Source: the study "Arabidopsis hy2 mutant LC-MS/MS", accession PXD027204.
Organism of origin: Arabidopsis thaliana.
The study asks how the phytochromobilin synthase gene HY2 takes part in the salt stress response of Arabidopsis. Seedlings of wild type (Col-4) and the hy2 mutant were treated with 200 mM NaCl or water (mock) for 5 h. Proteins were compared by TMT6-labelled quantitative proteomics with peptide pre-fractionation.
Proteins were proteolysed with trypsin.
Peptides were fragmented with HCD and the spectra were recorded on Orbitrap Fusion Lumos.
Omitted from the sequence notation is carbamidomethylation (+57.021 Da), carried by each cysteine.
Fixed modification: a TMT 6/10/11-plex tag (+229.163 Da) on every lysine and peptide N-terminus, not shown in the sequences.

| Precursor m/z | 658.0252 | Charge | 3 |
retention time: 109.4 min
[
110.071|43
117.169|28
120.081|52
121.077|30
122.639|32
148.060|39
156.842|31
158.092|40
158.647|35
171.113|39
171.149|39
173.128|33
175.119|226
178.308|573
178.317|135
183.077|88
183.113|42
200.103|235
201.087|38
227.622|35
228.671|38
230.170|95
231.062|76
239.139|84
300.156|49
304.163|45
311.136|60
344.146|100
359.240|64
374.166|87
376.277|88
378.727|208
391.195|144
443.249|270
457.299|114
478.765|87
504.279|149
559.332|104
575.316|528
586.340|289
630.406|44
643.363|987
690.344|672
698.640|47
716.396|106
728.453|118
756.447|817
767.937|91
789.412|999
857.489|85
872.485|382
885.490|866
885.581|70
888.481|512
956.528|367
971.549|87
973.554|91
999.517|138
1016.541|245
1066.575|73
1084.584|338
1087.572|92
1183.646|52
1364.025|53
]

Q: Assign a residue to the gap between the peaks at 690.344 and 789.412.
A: Gap: 99.068 | Match: valine (V) | Residue mass: 99.068

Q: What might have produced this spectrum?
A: NLEGLEAQVVDALSER
ID confidence: 99%

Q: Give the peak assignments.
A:
789.412: y7
643.363: b4
885.490: b6
756.447: b5
690.344: y6
575.316: y5
888.481: y8
956.528: b7
1084.584: b8
586.340: b3
1016.541: y9
200.103: int. AQ
175.119: y1
504.279: y4
391.195: y3
999.517: y9-NH3
728.453: a5
457.299: b2
230.170: tag ion
1087.572: y10
183.077: int. EA-H2O
374.166: y3-NH3
857.489: a6
1066.575: b8-H2O
1183.646: b9
300.156: int. LEG
304.163: y2
158.092: y1-NH3
171.113: int. GL
201.087: int. EA

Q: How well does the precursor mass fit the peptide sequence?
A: The mass error is +3.1 ppm, as the calculated m/z is 658.0231.

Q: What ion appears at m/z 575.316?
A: The peak at m/z 575.316 is the ion y5, which here means the last 5 residues (ALSER), charge 1+.